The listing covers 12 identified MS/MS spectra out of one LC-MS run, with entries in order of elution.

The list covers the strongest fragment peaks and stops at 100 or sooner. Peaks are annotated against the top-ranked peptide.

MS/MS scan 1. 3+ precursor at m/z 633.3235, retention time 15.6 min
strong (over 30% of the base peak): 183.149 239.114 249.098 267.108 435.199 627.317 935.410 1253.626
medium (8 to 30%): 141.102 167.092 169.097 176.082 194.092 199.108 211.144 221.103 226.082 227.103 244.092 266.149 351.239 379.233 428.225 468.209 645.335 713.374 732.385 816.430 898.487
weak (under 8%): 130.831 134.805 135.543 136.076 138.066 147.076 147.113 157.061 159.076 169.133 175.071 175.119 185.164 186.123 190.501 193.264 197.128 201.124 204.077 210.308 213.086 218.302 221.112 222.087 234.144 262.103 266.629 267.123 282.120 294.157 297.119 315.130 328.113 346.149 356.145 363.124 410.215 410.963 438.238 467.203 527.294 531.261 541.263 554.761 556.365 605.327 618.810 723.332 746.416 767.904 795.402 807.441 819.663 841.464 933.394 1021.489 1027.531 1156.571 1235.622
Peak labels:
147.113 → y1 +K
234.144 → y2 +S
428.225 → y3 +H[Carbamidomethyl]
527.294 → y4 +V
713.374 → y5 +W
841.464 → y6 +K
898.487 → y7 +G
1027.531 → y8 +E
1156.571 → y9 +E
1253.626 → y10 +P
627.317 → y10(2+)
732.385 → y12(2+) +PI
767.904 → y13(2+) +A
816.430 → y14(2+) +P
267.108 → b2 +HE
435.199 → b4 +PA
266.629 → b5(2+) +P
645.335 → b6 +I
410.215 → y3-18
1235.622 → y10-18
249.098 → b2-18
346.149 → b3-18
239.114 → a2
141.102 → int. PA-28
169.097 → int. PA
183.149 → int. PI-28
186.123 → int. GK
199.108 → int. EP-28
211.144 → int. PI
227.103 → int. EP
266.149 → int. PAP
282.120 → int. H[Carbamidomethyl]S
294.157 → int. VH[Carbamidomethyl]
356.145 → int. PEE
379.233 → int. PAPI
541.263 → int. PEEGK
605.327 → int. PAPIPE
Suggested sequence: HEPAPIPEEGKWVH[Carbamidomethyl]SK
How sure: high, 90%
Alternative assignments: none
Mods: carbamidomethylation on H14; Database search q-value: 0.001

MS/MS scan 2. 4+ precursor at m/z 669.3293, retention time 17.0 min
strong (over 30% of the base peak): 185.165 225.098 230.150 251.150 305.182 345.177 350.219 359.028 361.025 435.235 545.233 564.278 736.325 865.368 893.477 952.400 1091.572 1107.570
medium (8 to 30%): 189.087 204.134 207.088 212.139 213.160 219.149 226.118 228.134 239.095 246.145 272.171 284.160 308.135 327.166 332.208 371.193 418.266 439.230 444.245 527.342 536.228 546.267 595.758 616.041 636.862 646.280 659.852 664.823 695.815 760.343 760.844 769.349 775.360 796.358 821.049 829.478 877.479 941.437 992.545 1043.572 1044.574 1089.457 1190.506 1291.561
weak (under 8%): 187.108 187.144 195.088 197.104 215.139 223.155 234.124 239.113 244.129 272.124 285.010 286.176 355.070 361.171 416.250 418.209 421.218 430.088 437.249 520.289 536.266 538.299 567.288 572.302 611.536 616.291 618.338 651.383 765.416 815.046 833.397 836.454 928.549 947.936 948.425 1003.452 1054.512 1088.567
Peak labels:
435.235 → y3 +PYR
564.278 → y4 +E
736.325 → y6 +GD
865.368 → y7 +E
952.400 → y8 +S
1089.457 → y9 +H
545.233 → y9(2+)
1190.506 → y10 +T
595.758 → y10(2+)
1291.561 → y11 +T
646.280 → y11(2+)
695.815 → y12(2+) +V
769.349 → y13(2+) +F
833.397 → y14(2+) +K
947.936 → y16(2+) +ND
775.360 → y20(3+)
821.049 → y21(3+) +H
616.041 → y21(4+)
213.160 → b2 +VI
350.219 → b3 +H
437.249 → b4 +S
538.299 → b5 +T
651.383 → b6 +L
893.477 → b8 +QN
418.209 → y3-17
546.267 → y4-18
536.228 → y9-18(2+)
760.343 → y13-18(2+)
1003.452 → y17-17(2+)
332.208 → b3-18
520.289 → b5-18
185.165 → a2
664.823 → p-17(4+)
187.144 → int. TL-28
189.087 → int. ST
197.104 → int. HS-28
207.088 → int. HS-18
215.139 → int. TL
223.155 → int. IH-28
225.098 → int. HS
239.113 → int. TH
244.129 → int. DK
251.150 → int. IH
439.230 → int. IHST
616.291 → y21(4+) M+1
760.844 → y13-18(2+) M+1
Suggested sequence: VIHSTLQNDKFVTTHSEGDEPYR selected as M+1
How sure: high, 90%
Alternative assignments: VIHSTLQN[Deamidated]DKFVTTHSEGDEPYR, very low, 5%
Deamidation and a 13C precursor both add about 1 Da.
Mods: none; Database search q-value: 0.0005

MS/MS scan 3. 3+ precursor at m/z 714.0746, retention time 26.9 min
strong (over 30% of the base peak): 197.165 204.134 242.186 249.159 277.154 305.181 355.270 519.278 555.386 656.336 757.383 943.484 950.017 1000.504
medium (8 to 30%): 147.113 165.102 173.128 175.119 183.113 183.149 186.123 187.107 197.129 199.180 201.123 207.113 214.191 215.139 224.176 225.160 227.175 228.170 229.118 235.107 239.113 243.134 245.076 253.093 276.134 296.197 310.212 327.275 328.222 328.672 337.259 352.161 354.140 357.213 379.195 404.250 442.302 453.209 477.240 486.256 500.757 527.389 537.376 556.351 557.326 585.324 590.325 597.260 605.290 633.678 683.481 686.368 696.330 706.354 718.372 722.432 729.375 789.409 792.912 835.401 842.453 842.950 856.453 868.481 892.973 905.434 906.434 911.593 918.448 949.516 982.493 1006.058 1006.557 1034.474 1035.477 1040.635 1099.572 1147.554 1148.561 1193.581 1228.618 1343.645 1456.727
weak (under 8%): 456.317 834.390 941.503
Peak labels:
147.113 → y1 +K
204.134 → y2 +G
305.181 → y3 +T
404.250 → y4 +V
519.278 → y5 +D
656.336 → y6 +H
328.672 → y6(2+)
757.383 → y7 +T
379.195 → y7(2+)
856.453 → y8 +V
943.484 → y9 +S
1000.504 → y10 +G
500.757 → y10(2+)
1099.572 → y11 +V
1228.618 → y12 +E
1343.645 → y13 +D
1456.727 → y14 +L
792.912 → y15(2+) +K
842.453 → y16(2+) +V
892.973 → y17(2+) +T
949.516 → y18(2+) +I
1006.058 → y19(2+) +L
242.186 → b2 +KL
355.270 → b3 +I
456.317 → b4 +T
555.386 → b5 +V
683.481 → b6 +K
911.593 → b8 +LD
1040.635 → b9 +E
868.481 → b16(2+)
186.123 → y2-18
187.107 → y2-17
982.493 → y10-18
224.176 → b2-18
225.160 → b2-17
337.259 → b3-18
537.376 → b5-18
214.191 → a2
327.275 → a3
527.389 → a5
173.128 → int. TV-28
183.113 → int. TV-18
197.129 → int. IT-18
199.180 → int. LI-28
201.123 → int. TV
215.139 → int. IT
227.175 → int. LI
228.170 → int. VK
229.118 → int. LD
239.113 → int. TH
245.076 → int. DE
253.093 → int. HD
310.212 → int. LIT-18
328.222 → int. LIT
352.161 → int. HDV
354.140 → int. THD
357.213 → int. KLD
442.302 → int. ITVK
453.209 → int. VTHD
486.256 → int. KLDE
842.950 → y16(2+) M+1
950.017 → y18(2+) M+1
1006.557 → y19(2+) M+1
Suggested sequence: KLITVKLDEVGSVTHDVTGK selected as M+1
How sure: very high, 99%
Alternative assignments: none
Mods: none; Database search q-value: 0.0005

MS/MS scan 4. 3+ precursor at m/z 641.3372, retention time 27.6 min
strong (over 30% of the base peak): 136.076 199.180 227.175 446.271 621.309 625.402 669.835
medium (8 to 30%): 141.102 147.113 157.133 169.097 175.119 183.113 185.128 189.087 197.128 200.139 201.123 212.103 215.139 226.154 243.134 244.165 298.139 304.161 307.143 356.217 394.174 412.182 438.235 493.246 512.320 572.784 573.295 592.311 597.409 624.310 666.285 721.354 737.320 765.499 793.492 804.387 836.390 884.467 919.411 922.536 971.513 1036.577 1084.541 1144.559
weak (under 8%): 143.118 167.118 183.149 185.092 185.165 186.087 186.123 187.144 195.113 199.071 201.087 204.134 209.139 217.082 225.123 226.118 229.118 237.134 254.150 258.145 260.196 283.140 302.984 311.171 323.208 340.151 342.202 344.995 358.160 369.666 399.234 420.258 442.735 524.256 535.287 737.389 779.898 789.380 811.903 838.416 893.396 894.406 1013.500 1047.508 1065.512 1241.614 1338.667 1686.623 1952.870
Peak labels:
147.113 → y1 +K
307.143 → y2 +C[Carbamidomethyl]
394.174 → y3 +S
493.246 → y4 +V
592.311 → y5 +V
721.354 → y6 +E
399.234 → b3 +IRE
512.320 → b4 +I
625.402 → b5 +L
793.492 → b7 +PA
922.536 → b8 +E
1036.577 → b9 +N
597.409 → a5
765.499 → a7
136.076 → Y immonium
Suggested sequence: IREILPAENYEVVSC[Carbamidomethyl]K selected as M+2
How sure: very high, 98%
Alternative assignments: none
Mods: carbamidomethylation on C15; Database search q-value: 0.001

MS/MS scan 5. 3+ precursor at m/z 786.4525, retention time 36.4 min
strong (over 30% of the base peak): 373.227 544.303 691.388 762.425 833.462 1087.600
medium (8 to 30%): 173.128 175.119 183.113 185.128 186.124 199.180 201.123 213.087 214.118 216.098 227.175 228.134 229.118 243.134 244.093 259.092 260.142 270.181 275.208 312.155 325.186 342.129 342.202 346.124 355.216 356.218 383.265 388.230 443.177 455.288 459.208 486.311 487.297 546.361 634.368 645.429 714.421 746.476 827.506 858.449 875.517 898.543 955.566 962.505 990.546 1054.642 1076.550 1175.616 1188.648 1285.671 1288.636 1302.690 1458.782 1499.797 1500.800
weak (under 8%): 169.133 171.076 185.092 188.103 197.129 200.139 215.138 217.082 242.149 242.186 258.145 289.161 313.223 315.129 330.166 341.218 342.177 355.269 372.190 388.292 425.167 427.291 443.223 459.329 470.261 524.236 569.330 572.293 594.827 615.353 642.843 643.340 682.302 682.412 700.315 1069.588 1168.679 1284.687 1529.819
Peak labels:
275.208 → y2 +KK
388.292 → y3 +I
459.329 → y4 +A
546.361 → y5 +S
645.429 → y6 +V
746.476 → y7 +T
875.517 → y8 +E
990.546 → y9 +D
1087.600 → y10 +P
544.303 → y10(2+)
1188.648 → y11 +T
594.827 → y11(2+)
1302.690 → y12 +N
1458.782 → y14 +GV
1529.819 → y15 +A
260.142 → b2 +MK
373.227 → b3 +L
486.311 → b4 +I
615.353 → b5 +E
714.421 → b6 +V
827.506 → b7 +I
898.543 → b8 +A
955.566 → b9 +G
1054.642 → b10 +V
1168.679 → b11 +N
1069.588 → y10-18
1284.687 → y12-18
1285.671 → y12-17
642.843 → y12-18(2+)
643.340 → y12-17(2+)
355.216 → b3-18
173.128 → int. TV-28
183.113 → int. TV-18
185.092 → int. PD-28
185.128 → int. IA
186.124 → int. VN-28
188.103 → int. NT-28
199.180 → int. LI-28
201.123 → int. TV
213.087 → int. PD
214.118 → int. VN
215.138 → int. IE-28
216.098 → int. NT
227.175 → int. LI
228.134 → int. AGV
229.118 → int. EV
242.149 → int. IAG
242.186 → int. KL
243.134 → int. IE
258.145 → int. VSA
312.155 → int. ETV-18
313.223 → int. AIK
330.166 → int. ETV
341.218 → int. VIAG
342.129 → int. PDE
342.177 → int. AGVN
342.202 → int. IEV
346.124 → int. DET
355.269 → int. KLI
356.218 → int. LIE
372.190 → int. GVNT
443.177 → int. TPDE
455.288 → int. LIEV
Suggested sequence: MKLIEVIAGVNTPDETVSAIKK selected as M+1
How sure: very high, 99%
Alternative assignments: none
Mods: none; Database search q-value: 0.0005

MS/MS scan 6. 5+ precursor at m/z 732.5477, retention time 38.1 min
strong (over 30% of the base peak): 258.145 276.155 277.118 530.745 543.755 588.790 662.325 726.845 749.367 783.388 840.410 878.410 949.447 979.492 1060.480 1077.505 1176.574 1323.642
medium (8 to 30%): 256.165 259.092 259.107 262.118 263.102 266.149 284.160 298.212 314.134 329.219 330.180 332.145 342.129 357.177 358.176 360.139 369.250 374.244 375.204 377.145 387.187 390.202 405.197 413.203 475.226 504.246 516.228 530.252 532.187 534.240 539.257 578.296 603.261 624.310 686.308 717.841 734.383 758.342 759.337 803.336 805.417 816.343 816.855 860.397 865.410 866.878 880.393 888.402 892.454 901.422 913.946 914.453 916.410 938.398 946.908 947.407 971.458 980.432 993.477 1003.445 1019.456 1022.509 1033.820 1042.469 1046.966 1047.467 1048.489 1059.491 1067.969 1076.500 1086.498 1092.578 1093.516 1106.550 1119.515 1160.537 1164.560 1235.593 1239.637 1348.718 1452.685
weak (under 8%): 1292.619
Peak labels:
276.155 → y2 +EK
405.197 → y3 +E
534.240 → y4 +E
749.367 → y6 +SK
878.410 → y7 +E
949.447 → y8 +A
475.226 → y8(2+)
1077.505 → y9 +Q
539.257 → y9(2+)
1176.574 → y10 +V
588.790 → y10(2+)
1323.642 → y11 +F
1452.685 → y12 +E
726.845 → y12(2+)
783.388 → y13(2+) +I
840.410 → y14(2+) +N
913.946 → y15(2+) +F
971.458 → y16(2+) +D
1292.619 → y21(2+)
1076.500 → y27(3+)
1119.515 → y28(3+) +E
916.410 → b16(2+)
1046.966 → b18(2+) +FN
258.145 → y2-18
387.187 → y3-18
516.228 → y4-18
259.107 → y4-17(2+)
860.397 → y7-18
1059.491 → y9-18
1060.480 → y9-17
530.252 → y9-18(2+)
530.745 → y9-17(2+)
717.841 → y12-18(2+)
1093.516 → y18-18(2+)
284.160 → b3-18
413.203 → b4-18
259.092 → int. EE
262.118 → int. FN
263.102 → int. DF
277.118 → int. EF
314.134 → int. TTE-18
332.145 → int. TTE
342.129 → int. TEE-18
357.177 → int. NIE
360.139 → int. TEE
375.204 → int. FNI
377.145 → int. DFN
390.202 → int. IEF
504.246 → int. FNIE
914.453 → y15(2+) M+1
1047.467 → b18(2+) M+1
Suggested sequence: VTTEEGDGWVHKDYVDFNIEFVQAESKEEEK selected as M+1
How sure: very high, 99%
Alternative assignments: none
Mods: none; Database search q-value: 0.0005

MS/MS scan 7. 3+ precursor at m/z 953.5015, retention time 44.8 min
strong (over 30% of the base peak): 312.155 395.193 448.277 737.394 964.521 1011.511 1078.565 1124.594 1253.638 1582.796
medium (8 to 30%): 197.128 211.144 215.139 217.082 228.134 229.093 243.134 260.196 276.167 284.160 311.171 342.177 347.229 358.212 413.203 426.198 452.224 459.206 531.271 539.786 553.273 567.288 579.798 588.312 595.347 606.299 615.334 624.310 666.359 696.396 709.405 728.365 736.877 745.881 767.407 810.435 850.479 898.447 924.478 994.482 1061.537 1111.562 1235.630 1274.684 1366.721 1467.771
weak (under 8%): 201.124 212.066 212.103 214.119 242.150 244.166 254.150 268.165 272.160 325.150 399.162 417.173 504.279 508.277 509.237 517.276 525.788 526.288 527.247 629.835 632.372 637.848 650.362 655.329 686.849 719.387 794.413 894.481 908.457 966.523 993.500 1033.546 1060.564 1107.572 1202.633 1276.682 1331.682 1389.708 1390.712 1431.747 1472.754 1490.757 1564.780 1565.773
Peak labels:
260.196 → y2 +LK
347.229 → y3 +S
448.277 → y4 +T
595.347 → y5 +F
696.396 → y6 +T
810.435 → y7 +N
924.478 → y8 +N
1011.511 → y9 +S
1124.594 → y10 +I
1253.638 → y11 +E
1366.721 → y12 +I
1467.771 → y13 +T
1582.796 → y14 +D
228.134 → b3 +GIG
452.224 → b5 +SH
553.273 → b6 +T
624.310 → b7 +A
737.394 → b8 +I
850.479 → b9 +L
964.521 → b10 +N
1078.565 → b11 +N
539.786 → b11(2+)
588.312 → b12(2+) +P
1274.684 → b13 +V
637.848 → b13(2+)
1389.708 → b14 +D
1490.757 → b15 +T
745.881 → b15(2+)
993.500 → y9-18
994.482 → y9-17
1107.572 → y10-17
1235.630 → y11-18
1564.780 → y14-18
1565.773 → y14-17
606.299 → b7-18
719.387 → b8-18
1061.537 → b11-17
531.271 → b11-17(2+)
579.798 → b12-17(2+)
686.849 → b14-17(2+)
1472.754 → b15-18
736.877 → b15-18(2+)
197.128 → int. PV
201.124 → int. IS
212.103 → int. NP
215.139 → int. TI
217.082 → int. DT
229.093 → int. NN
243.134 → int. IE
311.171 → int. NPV
312.155 → int. PVD
342.177 → int. LNN
413.203 → int. PVDT
417.173 → int. SNNT
426.198 → int. NPVD
459.206 → int. DTIE
526.288 → int. PVDTI
655.329 → int. PVDTIE
1390.712 → b14 M+1
Suggested sequence: GIGSHTAILNNPVDTIEISNNTFTSLK selected as M+2
How sure: very high, 99%
Alternative assignments: none
Mods: none; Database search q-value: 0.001

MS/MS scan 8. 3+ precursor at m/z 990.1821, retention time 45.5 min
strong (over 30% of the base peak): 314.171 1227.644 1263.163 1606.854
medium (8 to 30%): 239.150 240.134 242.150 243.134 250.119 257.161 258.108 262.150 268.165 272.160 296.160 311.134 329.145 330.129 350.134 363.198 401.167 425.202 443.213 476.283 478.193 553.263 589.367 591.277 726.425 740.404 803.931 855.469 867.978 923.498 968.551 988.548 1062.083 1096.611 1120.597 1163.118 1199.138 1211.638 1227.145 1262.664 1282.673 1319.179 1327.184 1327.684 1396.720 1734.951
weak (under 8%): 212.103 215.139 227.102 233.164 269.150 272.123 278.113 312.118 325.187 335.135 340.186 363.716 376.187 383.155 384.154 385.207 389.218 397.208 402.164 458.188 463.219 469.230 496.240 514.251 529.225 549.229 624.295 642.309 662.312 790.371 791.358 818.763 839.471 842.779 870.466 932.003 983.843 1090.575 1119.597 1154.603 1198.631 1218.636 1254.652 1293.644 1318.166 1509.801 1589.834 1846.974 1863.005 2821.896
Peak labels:
262.150 → y2 +SR
363.198 → y3 +T
476.283 → y4 +I
589.367 → y5 +I
726.425 → y6 +H
363.716 → y6(2+)
855.469 → y7 +E
968.551 → y8 +I
1096.611 → y9 +Q
1211.638 → y10 +D
1282.673 → y11 +A
1396.720 → y12 +N
1509.801 → y13 +I
1606.854 → y14 +P
803.931 → y14(2+)
1734.951 → y15 +K
867.978 → y15(2+)
1863.005 → y16 +Q
932.003 → y16(2+)
988.548 → y17(2+) +I
1062.083 → y18(2+) +F
1119.597 → y19(2+) +D
1163.118 → y20(2+) +S
1198.631 → y21(2+) +A
1227.145 → y22(2+) +G
1262.664 → y23(2+) +A
1327.184 → y24(2+) +E
314.171 → b3 +EAI
443.213 → b4 +E
514.251 → b5 +A
642.309 → b7 +GA
1589.834 → y14-17
923.498 → y16-17(2+)
1154.603 → y20-17(2+)
1218.636 → y22-17(2+)
1318.166 → y24-18(2+)
296.160 → b3-18
425.202 → b4-18
496.240 → b5-18
553.263 → b6-18
624.295 → b7-18
983.843 → p-17(3+)
215.139 → int. IT
242.150 → int. IQ
243.134 → int. IE
257.161 → int. QK
258.108 → int. EAG
325.187 → int. PIN
329.145 → int. EAGA
350.134 → int. SDF
376.187 → int. DFI
385.207 → int. AIEA
389.218 → int. FIQ
463.219 → int. SDFI
1199.138 → y21(2+) M+1
1227.644 → y22(2+) M+1
1263.163 → y23(2+) M+1
1327.684 → y24(2+) M+1
Suggested sequence: EAIEAGASDFIQKPINADQIEHIITSR selected as M+2
How sure: very high, 99%
Alternative assignments: none
Mods: none; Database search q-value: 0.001

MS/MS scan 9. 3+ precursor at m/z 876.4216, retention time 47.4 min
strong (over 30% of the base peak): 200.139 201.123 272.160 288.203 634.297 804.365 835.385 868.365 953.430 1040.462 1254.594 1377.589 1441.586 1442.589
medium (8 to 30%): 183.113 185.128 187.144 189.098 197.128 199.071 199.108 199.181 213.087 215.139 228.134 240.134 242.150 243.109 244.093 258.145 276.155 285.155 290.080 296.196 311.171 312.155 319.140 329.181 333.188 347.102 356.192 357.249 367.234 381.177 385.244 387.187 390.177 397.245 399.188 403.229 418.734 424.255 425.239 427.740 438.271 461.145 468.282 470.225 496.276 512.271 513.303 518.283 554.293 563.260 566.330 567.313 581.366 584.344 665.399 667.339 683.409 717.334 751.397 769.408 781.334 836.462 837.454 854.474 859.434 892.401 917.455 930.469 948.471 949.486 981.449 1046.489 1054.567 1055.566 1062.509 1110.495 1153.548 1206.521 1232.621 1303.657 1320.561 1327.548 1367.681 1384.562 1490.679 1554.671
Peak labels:
288.203 → y2 +IR
403.229 → y3 +D
563.260 → y4 +C[Carbamidomethyl]
634.297 → y5 +A
781.334 → y6 +M[Oxidation]
868.365 → y7 +S
981.449 → y8 +I
1110.495 → y9 +E
1327.548 → y11 +GC[Carbamidomethyl]
1384.562 → y12 +G
1441.586 → y13 +G
1554.671 → y14 +L
228.134 → b2 +QV
329.181 → b3 +T
513.303 → b5 +IA
584.344 → b6 +A
683.409 → b7 +V
854.474 → b9 +NG
717.334 → y6-64
804.365 → y7-64
917.455 → y8-64
1046.489 → y9-64
1206.521 → y10-64
1320.561 → y12-64
1377.589 → y13-64
1490.679 → y14-64
311.171 → b3-18
312.155 → b3-17
424.255 → b4-18
425.239 → b4-17
496.276 → b5-17
566.330 → b6-18
567.313 → b6-17
665.399 → b7-18
836.462 → b9-18
837.454 → b9-17
1054.567 → b11-18
200.139 → a2
242.150 → int. AAV
285.155 → int. AVN
319.140 → int. NGF
347.102 → int. GC[Carbamidomethyl]E
356.192 → int. AAVN
385.244 → int. VTIA
390.177 → int. NGFA
1055.566 → b11-18 M+1
1442.589 → y13 M+1
Suggested sequence: QVTIAAVNGFALGGGC[Carbamidomethyl]EISM[Oxidation]AC[Carbamidomethyl]DIR selected as M+1
How sure: very high, 99%
Alternative assignments: none
Mods: carbamidomethylation on C16, oxidation on M20 and carbamidomethylation on C22; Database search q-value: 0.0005

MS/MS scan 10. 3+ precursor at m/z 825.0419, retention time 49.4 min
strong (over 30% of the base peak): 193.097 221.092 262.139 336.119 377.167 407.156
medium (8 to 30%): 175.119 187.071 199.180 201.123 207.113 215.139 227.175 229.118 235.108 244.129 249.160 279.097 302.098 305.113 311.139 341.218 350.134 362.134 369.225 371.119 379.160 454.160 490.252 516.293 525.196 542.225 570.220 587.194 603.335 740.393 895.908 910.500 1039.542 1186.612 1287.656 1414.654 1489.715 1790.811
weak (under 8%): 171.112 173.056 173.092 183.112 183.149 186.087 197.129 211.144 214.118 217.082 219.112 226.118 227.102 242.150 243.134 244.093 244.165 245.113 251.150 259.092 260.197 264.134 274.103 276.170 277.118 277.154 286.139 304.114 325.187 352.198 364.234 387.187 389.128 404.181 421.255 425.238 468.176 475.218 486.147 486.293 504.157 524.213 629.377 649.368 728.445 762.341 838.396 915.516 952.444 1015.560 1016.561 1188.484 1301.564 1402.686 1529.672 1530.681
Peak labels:
262.139 → y2 +DK
377.167 → y3 +D
490.252 → y4 +I
603.335 → y5 +L
740.393 → y6 +H
910.500 → y8 +GL
1039.542 → y9 +E
1186.612 → y10 +F
1287.656 → y11 +T
1402.686 → y12 +D
1489.715 → y13 +S
838.396 → y15(2+) +GE
1790.811 → y16 +N[Deamidated]
895.908 → y16(2+)
952.444 → y17(2+) +L
221.092 → b2 +GY
336.119 → b3 +D
407.156 → b4 +A
570.220 → b5 +Y
244.129 → y2-18
245.113 → y2-17
193.097 → a2
379.160 → a4
542.225 → a5
171.112 → int. GL
173.056 → int. N[Deamidated]G
187.071 → int. DA
199.180 → int. LI-28
201.123 → int. LN[Deamidated]-28
207.113 → int. AY-28
217.082 → int. ES
227.175 → int. LI
229.118 → int. LN[Deamidated]
235.108 → int. AY
249.160 → int. YL-28
251.150 → int. LH
274.103 → int. GES
277.118 → int. FE
277.154 → int. YL
279.097 → int. YD
286.139 → int. LN[Deamidated]G
302.098 → int. N[Deamidated]GE
304.114 → int. SDT
350.134 → int. YDA
364.234 → int. LHL
389.128 → int. N[Deamidated]GES
421.255 → int. GLHL
Suggested sequence: GYDAYLN[Deamidated]GESDTFEGLHLIDDK
How sure: high, 90%
Alternative assignments: none
Mods: deamidation on N7

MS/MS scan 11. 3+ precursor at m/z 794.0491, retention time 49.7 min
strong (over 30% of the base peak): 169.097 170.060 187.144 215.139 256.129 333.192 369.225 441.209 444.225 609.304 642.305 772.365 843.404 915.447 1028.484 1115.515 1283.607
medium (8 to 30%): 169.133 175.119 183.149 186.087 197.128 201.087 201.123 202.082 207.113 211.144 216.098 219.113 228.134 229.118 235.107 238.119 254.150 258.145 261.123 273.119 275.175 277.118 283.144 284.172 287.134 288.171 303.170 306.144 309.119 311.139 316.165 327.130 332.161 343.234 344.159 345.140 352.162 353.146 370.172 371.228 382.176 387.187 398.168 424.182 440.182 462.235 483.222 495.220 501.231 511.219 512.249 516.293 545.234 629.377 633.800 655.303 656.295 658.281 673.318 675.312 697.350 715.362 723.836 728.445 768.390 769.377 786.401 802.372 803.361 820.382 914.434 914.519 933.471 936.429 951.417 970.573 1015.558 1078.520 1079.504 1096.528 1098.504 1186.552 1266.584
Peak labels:
333.192 → y2 +WK
462.235 → y3 +E
609.304 → y4 +F
772.365 → y5 +Y
843.404 → y6 +A
914.434 → y7 +A
1028.484 → y8 +N
1115.515 → y9 +S
1186.552 → y10 +A
1283.607 → y11 +P
642.305 → y11(2+)
723.836 → y12(2+) +Y
215.139 → b2 +IT
371.228 → b4 +GV
715.362 → b7 +ENT
786.401 → b8 +A
933.471 → b9 +F
1096.528 → b10 +Y
316.165 → y2-17
444.225 → y3-18
1266.584 → y11-17
197.128 → b2-18
254.150 → b3-18
697.350 → b7-18
768.390 → b8-18
769.377 → b8-17
1078.520 → b10-18
1079.504 → b10-17
187.144 → a2
343.234 → a4
169.097 → int. PA
186.087 → int. NA
201.123 → int. VE-28
202.082 → int. SN
207.113 → int. AY-28
216.098 → int. NT
219.113 → int. AF
229.118 → int. VE
235.107 → int. AY
238.119 → int. PAS-18
256.129 → int. PAS
258.145 → int. TGV
261.123 → int. YP
273.119 → int. ASN
277.118 → int. FE
283.144 → int. FY-28
287.134 → int. NTA
306.144 → int. AAY
311.139 → int. FY
327.130 → int. ENT-18
332.161 → int. YPA
344.159 → int. ASNA
345.140 → int. ENT
370.172 → int. PASN
382.176 → int. AFY
387.187 → int. TGVE
440.182 → int. YFE
441.209 → int. PASNA
483.222 → int. TAFY
511.219 → int. AYFE
512.249 → int. PASNAA
Suggested sequence: ITGVENTAFYPASNAAYFEWK selected as M+1
How sure: very high, 99%
Alternative assignments: none
Mods: none; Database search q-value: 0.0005

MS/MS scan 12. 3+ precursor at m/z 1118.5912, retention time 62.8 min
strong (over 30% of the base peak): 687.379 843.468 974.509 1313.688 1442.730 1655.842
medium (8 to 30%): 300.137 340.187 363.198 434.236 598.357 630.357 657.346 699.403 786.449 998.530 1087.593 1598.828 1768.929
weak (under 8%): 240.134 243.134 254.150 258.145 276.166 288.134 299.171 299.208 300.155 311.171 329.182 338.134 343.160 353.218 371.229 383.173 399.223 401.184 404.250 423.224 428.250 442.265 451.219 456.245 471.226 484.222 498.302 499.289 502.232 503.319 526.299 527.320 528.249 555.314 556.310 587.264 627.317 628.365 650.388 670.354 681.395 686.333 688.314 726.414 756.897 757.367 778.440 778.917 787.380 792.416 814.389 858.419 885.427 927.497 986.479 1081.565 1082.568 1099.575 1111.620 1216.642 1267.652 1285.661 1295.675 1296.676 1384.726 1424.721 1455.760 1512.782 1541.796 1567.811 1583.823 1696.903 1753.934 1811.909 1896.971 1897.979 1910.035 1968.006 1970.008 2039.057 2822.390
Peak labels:
276.166 → y2 +TR
363.198 → y3 +S
434.236 → y4 +A
630.357 → y6 +PV
687.379 → y7 +G
786.449 → y8 +V
843.468 → y9 +G
974.509 → y10 +M
1087.593 → y11 +I
1216.642 → y12 +E
1313.688 → y13 +P
657.346 → y13(2+)
1442.730 → y14 +E
1541.796 → y15 +V
1598.828 → y16 +G
1655.842 → y17 +G
1768.929 → y18 +L
1896.971 → y20 +GA
1968.006 → y21 +A
329.182 → b3 +AKE
442.265 → b4 +L
499.289 → b5 +G
598.357 → b6 +V
699.403 → b7 +T
927.497 → b9 +PM
998.530 → b10 +A
1099.575 → b11 +T
1285.661 → b12 +W
1384.726 → b13 +V
1455.760 → b14 +A
1512.782 → b15 +G
756.897 → b15(2+)
1583.823 → b16 +A
792.416 → b16(2+)
1696.903 → b17 +L
1753.934 → b18 +G
1910.035 → b20 +GV
2039.057 → b21 +E
670.354 → y7-17
1295.675 → y13-18
1424.721 → y14-18
1567.811 → y32-18(2+)
311.171 → b3-18
681.395 → b7-18
778.440 → b8-18
1081.565 → b11-18
1267.652 → b12-18
240.134 → int. KE-18
243.134 → int. EL
254.150 → int. VGP
258.145 → int. KE
288.134 → int. TW
299.171 → int. VAGA
300.137 → int. PMA
300.155 → int. ELG
340.187 → int. PEI
343.160 → int. GGVE
353.218 → int. VGPV
371.229 → int. KEL
399.223 → int. ELGV
401.184 → int. TPMA
428.250 → int. KELG
456.245 → int. PVAST
471.226 → int. PEIM
528.249 → int. PEIMG
587.264 → int. PMATW
627.317 → int. PEIMGV
686.333 → int. PMATWV
1082.568 → b11-18 M+1
1296.676 → y13-18 M+1
1897.979 → y20 M+1
Suggested sequence: AKELGVTPMATWVAGALGGVEPEIMGVGPVASTR selected as M+2
How sure: very high, 99%
Alternative assignments: none
Mods: none; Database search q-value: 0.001

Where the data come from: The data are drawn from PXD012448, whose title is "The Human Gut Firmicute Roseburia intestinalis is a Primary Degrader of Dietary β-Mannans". The biological source of the sample is Roseburia intestinalis L1-82. Recorded for this sample: strain: L1-82; genome: PRJNA30005; medium: YCFA with 0.5% acetylated galactoglucomannan; time: mid-exponential phase. The digesting enzyme was trypsin. Instrument used: Q Exactive. Fragmentation used: HCD.